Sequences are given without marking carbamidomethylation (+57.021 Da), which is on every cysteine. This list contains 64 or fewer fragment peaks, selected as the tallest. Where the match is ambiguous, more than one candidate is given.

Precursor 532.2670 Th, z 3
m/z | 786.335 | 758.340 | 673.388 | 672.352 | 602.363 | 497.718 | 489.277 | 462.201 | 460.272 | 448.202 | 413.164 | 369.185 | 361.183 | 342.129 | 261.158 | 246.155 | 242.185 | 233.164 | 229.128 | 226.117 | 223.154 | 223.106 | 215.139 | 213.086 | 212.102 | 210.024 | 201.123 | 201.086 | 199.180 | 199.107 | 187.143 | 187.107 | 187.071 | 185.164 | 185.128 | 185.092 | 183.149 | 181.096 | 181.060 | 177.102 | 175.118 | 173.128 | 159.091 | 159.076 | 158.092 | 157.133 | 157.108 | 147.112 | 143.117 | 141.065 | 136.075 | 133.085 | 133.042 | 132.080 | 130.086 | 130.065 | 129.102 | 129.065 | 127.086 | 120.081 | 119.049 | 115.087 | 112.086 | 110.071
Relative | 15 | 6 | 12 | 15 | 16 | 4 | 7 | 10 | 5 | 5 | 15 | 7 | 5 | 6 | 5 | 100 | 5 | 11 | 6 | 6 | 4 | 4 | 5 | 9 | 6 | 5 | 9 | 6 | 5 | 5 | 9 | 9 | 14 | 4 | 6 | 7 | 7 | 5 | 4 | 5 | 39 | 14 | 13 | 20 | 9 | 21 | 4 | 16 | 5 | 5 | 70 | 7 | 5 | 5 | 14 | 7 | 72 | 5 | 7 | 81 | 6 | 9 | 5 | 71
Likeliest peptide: KKPPPSSDPEGNGER, probability 90%
Modified residues: none; Chemical formula: C66H107N21O25; Precursor error: +2.8 ppm; Matched intensity: 16%; Cleavages seen: 4 of 14; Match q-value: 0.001; Observed mass: 1593.779 Da; Residues whose order the peaks leave open: P3-D8, P9-N12, G13-E14
Fragment annotation:
- imm R-NH3, 112.086
- b2++, 129.102
- y1-H2O, 157.108
- y1-NH3, 158.092
- y1, 175.118
- y3++, 181.096
- y3, 361.183
- y7, 758.340

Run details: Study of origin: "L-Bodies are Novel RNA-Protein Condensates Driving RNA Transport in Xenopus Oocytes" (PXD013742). The sample derives from Xenopus laevis. The study isolates L-bodies, RNA-protein condensates involved in RNA localization in Xenopus oocytes, and characterizes their proteome. Cross-linked stage II oocyte lysate was separated by size-exclusion chromatography, and void-volume fraction pools were immunoprecipitated with antibodies against an hnRNP protein or Staufen, or with control IgG, for LC-MS/MS. Sample conditions: material: oocyte lysate, cross-linked, size-exclusion void-volume fractions; time: stage II oocyte. Protein cleavage by trypsin. Mass spectrometer used: Q Exactive.